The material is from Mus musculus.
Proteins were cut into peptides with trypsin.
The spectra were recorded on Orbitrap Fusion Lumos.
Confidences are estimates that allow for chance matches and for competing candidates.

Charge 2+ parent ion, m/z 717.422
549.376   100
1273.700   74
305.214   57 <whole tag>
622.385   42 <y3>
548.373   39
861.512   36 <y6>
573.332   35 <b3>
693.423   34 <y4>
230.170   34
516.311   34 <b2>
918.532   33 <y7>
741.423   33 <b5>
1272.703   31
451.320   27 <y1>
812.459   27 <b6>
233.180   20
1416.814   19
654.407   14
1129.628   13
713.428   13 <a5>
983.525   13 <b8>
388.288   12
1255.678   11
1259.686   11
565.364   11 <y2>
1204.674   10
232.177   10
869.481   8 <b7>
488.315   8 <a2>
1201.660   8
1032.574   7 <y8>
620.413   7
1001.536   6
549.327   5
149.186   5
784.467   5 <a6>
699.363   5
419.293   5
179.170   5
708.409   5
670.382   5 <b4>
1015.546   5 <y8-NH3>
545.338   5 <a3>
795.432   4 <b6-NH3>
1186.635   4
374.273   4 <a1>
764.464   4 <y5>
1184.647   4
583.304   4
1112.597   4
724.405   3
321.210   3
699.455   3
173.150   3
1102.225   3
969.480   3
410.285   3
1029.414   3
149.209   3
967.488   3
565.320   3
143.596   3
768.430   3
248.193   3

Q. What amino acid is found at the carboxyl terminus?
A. Lysine (K).

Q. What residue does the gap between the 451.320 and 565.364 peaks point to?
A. For a gap of 114.044, the match is asparagine (N), with residue mass 114.043.

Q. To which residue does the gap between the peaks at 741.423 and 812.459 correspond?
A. Observed 71.036, residue mass 71.037, matched to alanine (A).

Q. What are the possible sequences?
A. (tmtpro)-PNGPAAGNK(tmtpro) [99%]